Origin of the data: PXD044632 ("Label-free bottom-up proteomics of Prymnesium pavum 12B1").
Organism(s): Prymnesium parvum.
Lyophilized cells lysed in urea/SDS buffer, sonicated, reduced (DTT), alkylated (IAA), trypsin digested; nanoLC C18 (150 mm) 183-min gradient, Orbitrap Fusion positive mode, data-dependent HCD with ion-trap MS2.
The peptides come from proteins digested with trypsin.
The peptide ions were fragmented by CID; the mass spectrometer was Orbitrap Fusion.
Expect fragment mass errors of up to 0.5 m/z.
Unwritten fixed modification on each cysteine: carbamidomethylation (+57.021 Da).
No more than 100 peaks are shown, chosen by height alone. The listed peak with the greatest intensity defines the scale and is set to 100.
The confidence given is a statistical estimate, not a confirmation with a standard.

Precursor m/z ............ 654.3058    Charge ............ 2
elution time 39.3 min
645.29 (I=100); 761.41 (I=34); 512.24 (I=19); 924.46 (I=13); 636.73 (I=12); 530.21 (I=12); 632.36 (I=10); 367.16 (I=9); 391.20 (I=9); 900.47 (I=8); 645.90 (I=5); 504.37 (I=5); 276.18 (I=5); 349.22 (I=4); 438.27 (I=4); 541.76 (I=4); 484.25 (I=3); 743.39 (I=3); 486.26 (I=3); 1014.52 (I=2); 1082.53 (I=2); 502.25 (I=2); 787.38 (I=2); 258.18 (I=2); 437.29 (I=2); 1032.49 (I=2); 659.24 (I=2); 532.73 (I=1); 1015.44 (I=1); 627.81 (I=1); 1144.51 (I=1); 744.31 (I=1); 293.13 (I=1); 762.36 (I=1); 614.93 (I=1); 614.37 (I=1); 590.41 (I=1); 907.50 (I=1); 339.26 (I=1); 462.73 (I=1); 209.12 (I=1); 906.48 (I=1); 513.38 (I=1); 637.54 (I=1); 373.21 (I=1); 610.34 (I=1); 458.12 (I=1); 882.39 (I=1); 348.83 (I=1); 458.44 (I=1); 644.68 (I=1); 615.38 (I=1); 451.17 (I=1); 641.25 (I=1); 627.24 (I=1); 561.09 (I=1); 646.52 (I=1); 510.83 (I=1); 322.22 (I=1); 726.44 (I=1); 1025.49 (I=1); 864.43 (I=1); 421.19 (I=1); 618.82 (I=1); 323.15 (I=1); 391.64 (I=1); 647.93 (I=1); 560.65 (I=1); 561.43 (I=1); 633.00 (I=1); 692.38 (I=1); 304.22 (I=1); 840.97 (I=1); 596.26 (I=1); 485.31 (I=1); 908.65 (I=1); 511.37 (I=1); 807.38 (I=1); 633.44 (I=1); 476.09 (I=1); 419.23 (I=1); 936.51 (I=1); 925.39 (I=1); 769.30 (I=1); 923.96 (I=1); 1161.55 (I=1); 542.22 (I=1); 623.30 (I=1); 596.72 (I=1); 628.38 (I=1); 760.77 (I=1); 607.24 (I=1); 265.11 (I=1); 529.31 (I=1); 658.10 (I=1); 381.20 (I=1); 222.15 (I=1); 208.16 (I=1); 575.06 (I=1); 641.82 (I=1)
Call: QPGTYEQLDEK, probability 99%
Mods: none
Formula: C56H86N14O22
Monoisotopic mass: 1306.6041 Da
Mass error: -5.4 ppm
Intensity explained: 71%
Bond coverage: 7 of 10
Protein: glutamate-1-semialdehyde 2,1-aminomutase (AB1Y20_012004, A0AB34IPD1)
Location: 352-362
Measured neutral mass: 1306.597 Da
Residues whose order the peaks leave open: Q1-P2, G3-T4, E10-K11
Ion assignments: [(276.18, "y2"), (367.16, "b4-NH3"), (391.20, "y3"), (486.26, "y4-H2O"), (504.37, "y4"), (530.21, "b5-NH3"), (541.76, "y9++"), (632.36, "y5"), (645.29, "precursor-H2O++"), (743.39, "y6-H2O"), (744.31, "y6-H2O isotope"), (761.41, "y6"), (762.36, "y6 isotope"), (787.38, "b7-NH3"), (900.47, "b8-NH3"), (924.46, "y7"), (925.39, "y7 isotope"), (1014.52, "b9-H2O"), (1082.53, "y9")]